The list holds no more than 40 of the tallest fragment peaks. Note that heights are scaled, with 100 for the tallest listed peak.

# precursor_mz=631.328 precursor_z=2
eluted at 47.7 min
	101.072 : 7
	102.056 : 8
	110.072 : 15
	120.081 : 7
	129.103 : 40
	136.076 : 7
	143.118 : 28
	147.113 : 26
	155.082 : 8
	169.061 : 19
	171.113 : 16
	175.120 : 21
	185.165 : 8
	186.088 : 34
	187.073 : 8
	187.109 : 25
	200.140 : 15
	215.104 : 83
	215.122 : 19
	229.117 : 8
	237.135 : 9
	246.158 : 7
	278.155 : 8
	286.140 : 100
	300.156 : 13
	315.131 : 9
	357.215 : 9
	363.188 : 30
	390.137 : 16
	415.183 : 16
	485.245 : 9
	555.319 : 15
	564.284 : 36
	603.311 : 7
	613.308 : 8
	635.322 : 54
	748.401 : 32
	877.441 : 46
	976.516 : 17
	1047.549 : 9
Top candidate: VDAVEIAGTQMK
How sure: near certain
Modified residues: none | Matched intensity: 68% | Cleavages seen: 8 of 11 | Species: Paracoccus denitrificans | Neutral mass: 1260.641 Da
Peaks accounted for:
* 147.113 = y1 +K
* 278.155 = y2 +M
* 564.284 = y5 +GTQ
* 635.322 = y6 +A
* 748.401 = y7 +I
* 877.441 = y8 +E
* 976.516 = y9 +V
* 1047.549 = y10 +A
* 215.104 = b2 +VD
* 286.140 = b3 +A
* 129.103 = y1-H2O
* 187.109 = a2
* 143.118 = AV-CO internal
* 171.113 = AV internal
* 187.073 = DA internal
* 229.117 = VE internal
* 300.156 = AVE internal
* 415.183 = DAVE internal
* 101.072 = immonium Q
* 102.056 = immonium E

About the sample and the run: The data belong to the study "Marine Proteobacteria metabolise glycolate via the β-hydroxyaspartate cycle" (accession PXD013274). Organism: Paracoccus denitrificans PD1222. The sample: strain: PD1222; material: cells; time: mid-exponential phase; extract: SDS lysate, tryptic peptides (SP3). Digestion enzyme: trypsin. Measurements were performed with Q Exactive as the instrument.